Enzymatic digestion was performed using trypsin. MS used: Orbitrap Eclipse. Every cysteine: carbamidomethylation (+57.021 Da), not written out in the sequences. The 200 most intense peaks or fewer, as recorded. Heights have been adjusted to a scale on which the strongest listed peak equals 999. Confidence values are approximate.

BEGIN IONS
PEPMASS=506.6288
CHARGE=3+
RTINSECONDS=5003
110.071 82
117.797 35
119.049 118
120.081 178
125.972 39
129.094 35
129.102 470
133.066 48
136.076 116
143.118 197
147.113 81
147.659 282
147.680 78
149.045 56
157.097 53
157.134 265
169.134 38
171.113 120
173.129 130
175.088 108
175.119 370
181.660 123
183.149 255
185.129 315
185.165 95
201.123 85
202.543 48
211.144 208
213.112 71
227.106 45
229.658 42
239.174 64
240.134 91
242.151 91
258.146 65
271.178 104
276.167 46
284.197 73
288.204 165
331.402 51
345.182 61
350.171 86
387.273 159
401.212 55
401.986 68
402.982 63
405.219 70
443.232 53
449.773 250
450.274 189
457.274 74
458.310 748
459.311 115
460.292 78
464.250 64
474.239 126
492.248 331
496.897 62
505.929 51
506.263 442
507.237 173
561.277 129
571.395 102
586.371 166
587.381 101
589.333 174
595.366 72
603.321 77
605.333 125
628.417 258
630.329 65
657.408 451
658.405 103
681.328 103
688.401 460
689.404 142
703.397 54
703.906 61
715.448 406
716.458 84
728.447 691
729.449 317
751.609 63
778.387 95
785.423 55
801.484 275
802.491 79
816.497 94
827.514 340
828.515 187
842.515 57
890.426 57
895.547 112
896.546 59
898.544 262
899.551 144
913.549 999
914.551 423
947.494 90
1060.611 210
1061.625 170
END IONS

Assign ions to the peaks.
120.081 -> immonium F; 173.129 -> a2; 175.119 -> y1; 201.123 -> b2; 229.658 -> y4^2; 240.134 -> int(SGI-H2O); 242.151 -> int(GIA); 258.146 -> int(SGI); 271.178 -> y2-NH3; 284.197 -> int(IAV); 288.204 -> y2; 387.273 -> y3; 457.274 -> y9^2; 458.310 -> y4; 459.311 -> y4 M+1; 492.248 -> int(SEKF); 571.395 -> y5; 605.333 -> b5; 628.417 -> y6; 715.448 -> y7; 785.423 -> b7-H2O; 816.497 -> y8; 895.547 -> y9-H2O; 896.546 -> y9-H2O M+1; 913.549 -> y9; 914.551 -> y9 M+1; 947.494 -> b9; 1060.611 -> y10

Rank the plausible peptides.
ISEKFPTSGIAVLR
Confidence: 0.99

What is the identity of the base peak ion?
m/z: 913.549 | Ion: y9 | Description: the last 9 residues (PTSGIAVLR), charge 1+